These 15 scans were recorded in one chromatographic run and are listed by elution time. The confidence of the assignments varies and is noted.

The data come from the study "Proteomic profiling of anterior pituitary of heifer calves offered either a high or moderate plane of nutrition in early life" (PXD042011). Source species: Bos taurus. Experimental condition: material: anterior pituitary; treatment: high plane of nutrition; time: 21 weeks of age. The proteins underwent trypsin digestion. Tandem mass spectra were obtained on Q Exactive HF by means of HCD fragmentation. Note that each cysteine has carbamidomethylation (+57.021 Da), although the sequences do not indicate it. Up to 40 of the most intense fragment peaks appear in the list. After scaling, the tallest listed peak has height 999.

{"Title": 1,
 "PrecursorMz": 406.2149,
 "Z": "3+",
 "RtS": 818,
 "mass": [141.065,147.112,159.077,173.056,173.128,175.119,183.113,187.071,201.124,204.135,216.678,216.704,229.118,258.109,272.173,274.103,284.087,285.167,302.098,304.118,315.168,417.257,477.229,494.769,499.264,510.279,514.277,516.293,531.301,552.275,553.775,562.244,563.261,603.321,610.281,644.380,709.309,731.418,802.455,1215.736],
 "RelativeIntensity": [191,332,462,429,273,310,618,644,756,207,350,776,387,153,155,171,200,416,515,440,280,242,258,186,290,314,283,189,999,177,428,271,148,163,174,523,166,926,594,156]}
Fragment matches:
y1 +K: 147.112
y3 +NR: 417.257
y4 +N: 531.301
y5 +I: 644.380
y6 +S: 731.418
y7 +A: 802.455
y10++ +DGE: 552.275
b2 +LD: 229.118
y4-NH3: 514.277
a2: 201.124
GEA internal: 258.109
DGE-H2O internal: 284.087
DGE internal: 302.098
SIN internal: 315.168
Best hit: LDGEASINNRK
Match probability: 0.99
Calculated monoisotopic mass: 1215.6208 Da | Error: +1.7 ppm | Protein: Activator of 90 kDa heat shock protein ATPase homolog 1 (AHSA1, Q3T0G3) | Position in protein: 64-74

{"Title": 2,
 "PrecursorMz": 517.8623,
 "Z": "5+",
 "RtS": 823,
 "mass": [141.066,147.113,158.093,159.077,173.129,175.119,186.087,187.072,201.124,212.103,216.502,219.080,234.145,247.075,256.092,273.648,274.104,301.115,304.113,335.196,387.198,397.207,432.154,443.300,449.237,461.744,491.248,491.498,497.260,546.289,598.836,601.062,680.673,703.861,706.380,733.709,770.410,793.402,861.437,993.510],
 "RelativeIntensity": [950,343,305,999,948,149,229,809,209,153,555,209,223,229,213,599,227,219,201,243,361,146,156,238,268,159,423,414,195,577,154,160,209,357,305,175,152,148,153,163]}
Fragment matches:
y1 +K: 147.113
y2 +S: 234.145
y3 +T: 335.196
y4 +N: 449.237
y5 +P: 546.289
y5++: 273.648
y13++: 703.861
y20+++: 733.709
b2 +GE: 187.072
b3 +S: 274.104
b19+++: 680.673
b3-H2O: 256.092
a2: 159.077
SL-CO internal: 173.129
SL internal: 201.124
NP internal: 212.103
Best hit: GESLGIRHEEAPGHRPTTNPNTSK
Match probability: 0.90
Calculated monoisotopic mass: 2584.2742 Da | Error: +0.3 ppm | Protein: Cysteine and glycine-rich protein 1 (CSRP1, Q3MHY1) | Position in protein: 85-108

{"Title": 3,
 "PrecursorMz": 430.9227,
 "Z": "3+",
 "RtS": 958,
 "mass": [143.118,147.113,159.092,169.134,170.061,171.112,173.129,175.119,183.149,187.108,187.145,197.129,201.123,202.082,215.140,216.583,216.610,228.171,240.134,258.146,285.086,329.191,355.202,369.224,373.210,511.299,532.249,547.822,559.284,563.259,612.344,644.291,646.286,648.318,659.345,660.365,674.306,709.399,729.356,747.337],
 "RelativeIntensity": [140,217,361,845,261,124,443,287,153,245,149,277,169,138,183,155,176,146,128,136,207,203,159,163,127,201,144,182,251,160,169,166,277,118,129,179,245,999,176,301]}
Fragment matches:
y1 +R: 175.119
y3 +PP: 369.224
y5 +AA: 511.299
y6 +T: 612.344
y7 +P: 709.399
y11++: 547.822
b2 +PV: 197.129
b4 +SA: 355.202
a2: 169.134
AAP internal: 240.134
VSA internal: 258.146
Best hit: PVSAVKPTAAPPR
Match probability: 0.90
Calculated monoisotopic mass: 1289.7456 Da | Error: +0.5 ppm

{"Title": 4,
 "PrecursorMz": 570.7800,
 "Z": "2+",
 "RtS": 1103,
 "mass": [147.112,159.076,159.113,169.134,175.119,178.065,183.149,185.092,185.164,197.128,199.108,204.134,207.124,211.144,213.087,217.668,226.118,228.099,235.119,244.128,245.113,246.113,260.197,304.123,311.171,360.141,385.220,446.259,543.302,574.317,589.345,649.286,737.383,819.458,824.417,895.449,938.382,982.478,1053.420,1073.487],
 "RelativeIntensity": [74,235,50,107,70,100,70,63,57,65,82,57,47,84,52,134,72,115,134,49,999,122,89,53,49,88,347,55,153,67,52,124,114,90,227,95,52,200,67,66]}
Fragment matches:
y1 +K: 147.112
y2 +L: 260.197
y4 +AD: 446.259
y5 +Q: 574.317
y6 +Y: 737.383
y7 +S: 824.417
y8 +A: 895.449
y9 +S: 982.478
b2 +SA: 159.076
b3 +S: 246.113
b3-H2O: 228.099
Best hit: SASASYQADLK
Match probability: 0.99
Calculated monoisotopic mass: 1139.5459 Da | Error: -0.4 ppm | Protein: Delta(14)-sterol reductase LBR (LBR, A0AAA9TNW6) | Position in protein: 115-125

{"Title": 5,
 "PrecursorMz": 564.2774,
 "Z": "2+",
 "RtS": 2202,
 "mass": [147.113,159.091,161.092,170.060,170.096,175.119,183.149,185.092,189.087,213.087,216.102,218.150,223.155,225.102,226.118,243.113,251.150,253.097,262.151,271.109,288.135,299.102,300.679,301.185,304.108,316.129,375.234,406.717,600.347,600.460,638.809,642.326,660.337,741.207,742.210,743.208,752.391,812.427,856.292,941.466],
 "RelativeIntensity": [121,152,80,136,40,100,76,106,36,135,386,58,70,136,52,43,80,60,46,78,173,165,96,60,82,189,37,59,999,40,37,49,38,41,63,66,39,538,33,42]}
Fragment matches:
y1 +R: 175.119
y2 +S: 262.151
y3 +L: 375.234
y5 +PQ: 600.347
y5++: 300.679
y7 +PD: 812.427
y7++: 406.717
y8 +E: 941.466
b2 +WE: 316.129
a2: 288.135
PD-CO internal: 185.092
PD internal: 213.087
PQ internal: 226.118
W immonium: 159.091
Best hit: WEPDPQLSR
Match probability: 0.99
Calculated monoisotopic mass: 1126.5407 Da | Error: -0.4 ppm | Protein: Amyloid beta precursor like protein 1 (APLP1, A0A3Q1N609) | Position in protein: 68-76

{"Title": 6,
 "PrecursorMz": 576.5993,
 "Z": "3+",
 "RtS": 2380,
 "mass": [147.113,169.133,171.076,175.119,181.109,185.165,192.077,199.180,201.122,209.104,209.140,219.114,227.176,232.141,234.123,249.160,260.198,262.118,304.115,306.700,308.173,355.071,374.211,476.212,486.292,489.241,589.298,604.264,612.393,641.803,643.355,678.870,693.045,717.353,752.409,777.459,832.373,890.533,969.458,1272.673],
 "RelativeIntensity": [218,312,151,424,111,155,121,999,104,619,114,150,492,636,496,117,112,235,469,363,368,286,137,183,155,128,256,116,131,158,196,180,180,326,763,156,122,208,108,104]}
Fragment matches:
y1 +R: 175.119
y4 +AGA: 374.211
y5 +D: 489.241
y6 +D: 604.264
y7 +L: 717.353
y8 +D: 832.373
y12++: 641.803
y9-H2O++: 476.212
Best hit: GASTEALEHDLDDAGAR
Match probability: 0.90
Calculated monoisotopic mass: 1726.7758 Da | Error: +0.1 ppm | Protein: Dystonin (DST, A0AAA9SCC2) | Position in protein: 5438-5454

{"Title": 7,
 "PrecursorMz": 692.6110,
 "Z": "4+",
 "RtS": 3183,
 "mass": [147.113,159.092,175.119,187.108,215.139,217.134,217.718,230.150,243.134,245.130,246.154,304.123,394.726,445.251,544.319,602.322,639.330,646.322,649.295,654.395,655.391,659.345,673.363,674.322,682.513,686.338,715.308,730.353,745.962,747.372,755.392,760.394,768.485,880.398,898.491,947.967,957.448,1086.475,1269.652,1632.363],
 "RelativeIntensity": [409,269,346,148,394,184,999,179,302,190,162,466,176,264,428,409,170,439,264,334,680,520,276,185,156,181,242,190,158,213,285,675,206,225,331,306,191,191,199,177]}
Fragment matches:
y1 +R: 175.119
y4 +NGV: 445.251
y5 +V: 544.319
y6 +D: 659.345
y7 +T: 760.394
b2 +LE: 243.134
b6: 686.338
b8 +IV: 898.491
b11 +IEE: 1269.652
b16++: 947.967
a2: 215.139
Best hit: LETGREIVIEERPDQELTDVNGVR
Match probability: 0.90
Calculated monoisotopic mass: 2766.4148 Da | Error: +0.0 ppm | Protein: Methylthioribose-1-phosphate isomerase (MRI1, Q2NL31) | Position in protein: 289-312

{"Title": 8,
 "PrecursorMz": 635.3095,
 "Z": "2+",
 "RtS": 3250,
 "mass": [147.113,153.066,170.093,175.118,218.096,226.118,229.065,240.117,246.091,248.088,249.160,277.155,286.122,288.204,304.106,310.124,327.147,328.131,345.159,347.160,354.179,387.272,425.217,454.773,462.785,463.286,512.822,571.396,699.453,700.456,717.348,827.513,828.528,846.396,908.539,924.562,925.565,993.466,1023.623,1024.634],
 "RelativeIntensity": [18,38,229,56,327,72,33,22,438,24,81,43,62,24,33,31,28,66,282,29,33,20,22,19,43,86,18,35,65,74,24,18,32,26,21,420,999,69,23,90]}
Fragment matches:
y1 +R: 175.118
y6: 717.348
y7 +E: 846.396
y8 +F: 993.466
b2 +YL: 277.155
a2: 249.160
Best hit: YLFEEDNLAR
Match probability: 0.90
Calculated monoisotopic mass: 1268.6037 Da | Error: +0.6 ppm | Protein: Matrilin-2 (MATN2, A5D7D5) | Position in protein: 886-895
Another precursor seems to contribute: NMVPQQALVIR [z=2] - b2 246.091, y2 288.204, b3 345.159, y3 387.272, y5 571.396, y6 699.453, y7 827.513, y8 924.562

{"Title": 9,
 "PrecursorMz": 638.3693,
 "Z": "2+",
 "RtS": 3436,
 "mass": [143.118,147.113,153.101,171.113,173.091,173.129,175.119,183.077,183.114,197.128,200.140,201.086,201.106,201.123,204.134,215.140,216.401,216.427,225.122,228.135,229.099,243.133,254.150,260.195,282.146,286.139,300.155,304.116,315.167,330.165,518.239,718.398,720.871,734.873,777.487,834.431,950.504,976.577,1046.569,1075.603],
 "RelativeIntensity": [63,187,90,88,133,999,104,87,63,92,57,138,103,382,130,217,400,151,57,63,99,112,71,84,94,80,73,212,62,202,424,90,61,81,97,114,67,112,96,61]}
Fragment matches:
y1 +K: 147.113
y2 +I: 260.195
y6: 777.487
y8 +AQ: 976.577
b2 +EA: 201.086
b3 +V: 300.155
b2-H2O: 183.077
b3-H2O: 282.146
a2: 173.091
Best hit: EAVAQYQLIIK
Match probability: 0.99
Calculated monoisotopic mass: 1274.7234 Da | Error: +0.5 ppm | Protein: Superkiller complex protein 3 (SKIC3, A0A3Q1M8Y4) | Position in protein: 859-869

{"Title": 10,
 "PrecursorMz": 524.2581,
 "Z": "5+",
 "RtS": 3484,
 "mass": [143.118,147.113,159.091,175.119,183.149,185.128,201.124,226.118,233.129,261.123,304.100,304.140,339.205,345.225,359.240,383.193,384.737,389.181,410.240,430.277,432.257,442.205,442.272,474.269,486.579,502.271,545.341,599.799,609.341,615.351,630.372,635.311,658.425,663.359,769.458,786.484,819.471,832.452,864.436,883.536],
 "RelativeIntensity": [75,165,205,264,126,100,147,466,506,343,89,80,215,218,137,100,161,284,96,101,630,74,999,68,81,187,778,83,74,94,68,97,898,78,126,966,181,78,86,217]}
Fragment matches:
y1 +K: 147.113
y9++: 599.799
y10++ +A: 635.311
b7: 832.452
W immonium: 159.091
Best hit: DHRPQVVWDSQAAEHFFEYKK
Match probability: 0.60
Runners-up: something unlisted (confidence 0.40)
Another precursor seems to contribute: YPQLLSGIR [z=2] - y1 175.119, b2 261.123, y3 345.225, b3 389.181, y4 432.257, y5 545.341, b5 615.351, y6 658.425, y7 786.484, y8 883.536

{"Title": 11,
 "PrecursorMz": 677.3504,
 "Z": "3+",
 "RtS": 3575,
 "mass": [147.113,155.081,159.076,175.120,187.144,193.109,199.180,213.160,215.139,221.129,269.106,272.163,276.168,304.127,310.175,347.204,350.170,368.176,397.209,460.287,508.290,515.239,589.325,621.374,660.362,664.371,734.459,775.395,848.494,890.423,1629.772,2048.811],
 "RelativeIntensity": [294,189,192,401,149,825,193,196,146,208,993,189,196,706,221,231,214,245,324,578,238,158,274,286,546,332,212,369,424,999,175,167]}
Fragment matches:
y1 +K: 147.113
y2 +Y: 310.175
y3 +S: 397.209
y6 +PGI: 664.371
b2 +HM: 269.106
b3 +V: 368.176
b4 +F: 515.239
y7-H2O: 775.395
b3-H2O: 350.170
Best hit: HMVFPRPVCLEPGISYK
Match probability: 0.90
Calculated monoisotopic mass: 2029.0278 Da | Error: +0.8 ppm | Protein: Laminin subunit beta-2 (LAMB2, E1BDK6) | Position in protein: 678-694
Another precursor seems to contribute: SAIVHLINYQDDAELATR [z=3] - b2 159.076, y1 175.120, b3 272.163, y2 276.168, y3 347.204, y4 460.287, b5 508.290, b6 621.374, b7 734.459, b8 848.494, y8 890.423

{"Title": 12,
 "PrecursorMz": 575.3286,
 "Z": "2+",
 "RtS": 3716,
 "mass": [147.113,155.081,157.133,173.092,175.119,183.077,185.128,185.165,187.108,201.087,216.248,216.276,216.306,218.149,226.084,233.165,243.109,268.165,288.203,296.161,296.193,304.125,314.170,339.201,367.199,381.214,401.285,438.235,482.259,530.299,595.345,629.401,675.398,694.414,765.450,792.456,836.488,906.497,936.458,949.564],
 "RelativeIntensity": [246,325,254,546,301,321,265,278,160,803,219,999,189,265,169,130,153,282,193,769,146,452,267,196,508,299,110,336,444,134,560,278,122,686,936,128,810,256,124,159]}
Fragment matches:
y1 +K: 147.113
y2 +A: 218.149
y3 +Y: 381.214
y4 +T: 482.259
y5 +L: 595.345
y6 +V: 694.414
y7 +A: 765.450
y8 +A: 836.488
y9 +L: 949.564
b2 +EA: 201.087
b3 +L: 314.170
y6-NH3++: 339.201
b2-H2O: 183.077
b3-H2O: 296.161
b4-H2O: 367.199
b5-H2O: 438.235
a2: 173.092
AL-CO internal: 157.133
AL internal: 185.128
Best hit: EALAAVLTYAK
Match probability: 0.99
Calculated monoisotopic mass: 1148.6441 Da | Error: -1.3 ppm | Protein: Protein transport protein Sec31A (SEC31A, A0AAA9SZZ0) | Position in protein: 651-661

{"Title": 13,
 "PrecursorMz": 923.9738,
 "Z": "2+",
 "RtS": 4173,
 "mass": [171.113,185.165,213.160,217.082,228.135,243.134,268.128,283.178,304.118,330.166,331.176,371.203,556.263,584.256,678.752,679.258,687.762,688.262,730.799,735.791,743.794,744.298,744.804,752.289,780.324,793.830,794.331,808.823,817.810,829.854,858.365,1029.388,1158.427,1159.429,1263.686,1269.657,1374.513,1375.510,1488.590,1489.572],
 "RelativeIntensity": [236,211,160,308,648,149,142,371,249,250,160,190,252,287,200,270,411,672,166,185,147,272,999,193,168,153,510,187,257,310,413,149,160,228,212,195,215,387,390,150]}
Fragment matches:
y3 +HSK: 371.203
y10: 1263.686
b5: 584.256
a5: 556.263
Best hit: FNANHPFLFFIQHSK
Match probability: 0.60
Runners-up: something unlisted (confidence 0.40)

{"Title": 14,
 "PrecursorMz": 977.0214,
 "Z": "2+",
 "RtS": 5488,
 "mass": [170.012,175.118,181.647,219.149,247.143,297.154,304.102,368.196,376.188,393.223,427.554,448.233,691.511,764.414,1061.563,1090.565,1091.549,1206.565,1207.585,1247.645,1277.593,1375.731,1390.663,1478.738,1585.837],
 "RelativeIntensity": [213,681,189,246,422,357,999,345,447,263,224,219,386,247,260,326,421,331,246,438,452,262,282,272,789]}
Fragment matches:
y1 +R: 175.118
y3 +LC: 448.233
y9: 1061.563
y10 +W: 1247.645
y11 +Q: 1375.731
y13 +PL: 1585.837
b4: 368.196
PAQ internal: 297.154
Best hit: APAQPLQWVSSQVLLCR
Match probability: 0.90
Calculated monoisotopic mass: 1952.0302 Da | Error: -1.0 ppm | Protein: Transmembrane protein 201 (TMEM201, Q32PF0) | Position in protein: 106-122

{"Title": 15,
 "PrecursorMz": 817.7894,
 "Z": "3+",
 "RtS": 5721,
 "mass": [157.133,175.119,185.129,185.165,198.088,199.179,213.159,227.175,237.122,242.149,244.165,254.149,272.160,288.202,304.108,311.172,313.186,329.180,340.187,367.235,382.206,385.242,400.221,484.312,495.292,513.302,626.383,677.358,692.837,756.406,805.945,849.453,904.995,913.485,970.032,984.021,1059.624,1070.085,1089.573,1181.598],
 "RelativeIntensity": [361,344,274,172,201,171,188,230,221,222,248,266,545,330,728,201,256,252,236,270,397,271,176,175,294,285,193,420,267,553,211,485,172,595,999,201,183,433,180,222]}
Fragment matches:
y1 +R: 175.119
y2 +L: 288.202
y13++: 756.406
y14++ +V: 805.945
y15++ +S: 849.453
y16++ +Q: 913.485
y17++ +L: 970.032
y19++ +SL: 1070.085
b2 +AL: 185.129
b3 +Q: 313.186
b4 +S: 400.221
b5 +L: 513.302
b6 +L: 626.383
y16-NH3++: 904.995
b4-H2O: 382.206
b5-H2O: 495.292
a2: 157.133
LL-CO internal: 199.179
LL internal: 227.175
LQ internal: 242.149
LQS-H2O internal: 311.172
LQS internal: 329.180
Best hit: ALQSLLQSVPLSELREQAAELR
Match probability: 0.90
Calculated monoisotopic mass: 2450.3493 Da | Error: -1.2 ppm | Protein: 26S proteasome non-ATPase regulatory subunit 5 (PSMD5, Q0P5A6) | Position in protein: 24-45